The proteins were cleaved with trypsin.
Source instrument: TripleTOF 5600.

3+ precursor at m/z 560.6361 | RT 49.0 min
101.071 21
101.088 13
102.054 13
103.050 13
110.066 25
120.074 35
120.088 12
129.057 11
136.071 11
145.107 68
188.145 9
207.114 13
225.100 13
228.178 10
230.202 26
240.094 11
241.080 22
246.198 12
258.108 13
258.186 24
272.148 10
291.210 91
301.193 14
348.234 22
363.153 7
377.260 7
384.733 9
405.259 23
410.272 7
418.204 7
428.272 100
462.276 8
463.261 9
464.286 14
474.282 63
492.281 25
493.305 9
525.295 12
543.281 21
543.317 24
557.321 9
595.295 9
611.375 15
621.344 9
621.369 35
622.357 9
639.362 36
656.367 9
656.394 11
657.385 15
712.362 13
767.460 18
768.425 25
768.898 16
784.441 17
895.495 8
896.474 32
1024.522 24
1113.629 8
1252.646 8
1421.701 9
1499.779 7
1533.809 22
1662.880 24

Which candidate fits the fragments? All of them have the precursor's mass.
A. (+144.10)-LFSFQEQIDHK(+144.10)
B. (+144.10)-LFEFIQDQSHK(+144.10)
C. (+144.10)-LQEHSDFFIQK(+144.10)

Choose A, (+144.10)-LFSFQEQIDHK(+144.10). Count of matched b and y ions: 9 for A, 4 for B and 1 for C.

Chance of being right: 0.99
Annotation: imm Q = 101.071; imm E = 102.054; a1 = 230.202; y1 = 291.210; a2 = 377.260; b2 = 405.259; y2 = 428.272; b3-H2O = 474.282; y3-H2O = 525.295; b4-H2O = 621.344; b4 = 639.362; y4 = 656.394; y5 = 784.441; b6 = 896.474; b7 = 1024.522; b9 = 1252.646